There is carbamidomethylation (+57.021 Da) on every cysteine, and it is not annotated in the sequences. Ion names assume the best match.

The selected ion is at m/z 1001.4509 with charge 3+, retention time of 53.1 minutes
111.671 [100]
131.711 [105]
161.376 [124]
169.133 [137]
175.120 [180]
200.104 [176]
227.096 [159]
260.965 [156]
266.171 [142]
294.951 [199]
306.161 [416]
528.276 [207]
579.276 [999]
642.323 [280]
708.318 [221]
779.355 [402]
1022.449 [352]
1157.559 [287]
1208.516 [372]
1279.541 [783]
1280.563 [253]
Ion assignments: y1 (175.120), internal AQ (200.104), y2 (306.161), y4 (579.276), b5 (642.323), y5 (708.318), y6 (779.355), y8 (1022.449), b10 (1157.559), y10 (1208.516), y11 (1279.541)
Rank 1: RQDLEDSLQ(deam)AQQYFADANEAESWMR - 0.55; RQDLEDSLQAQQYFADANEAESWMR via the M+1 peak - 0.15; RQDLEDSLQAQQ(deam)YFADANEAESWMR - 0.05; RQDLEDSLQAQ(deam)QYFADANEAESWMR - 0.05; none of these - 0.20
Protein: Spectrin alpha chain, non-erythrocytic 1 (SPTAN1, Q13813)
Organism: Homo sapiens
Neutral mass: 3001.331 Da

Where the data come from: Species: Homo sapiens. Proteins were digested with trypsin. Acquired with HCD fragmentation.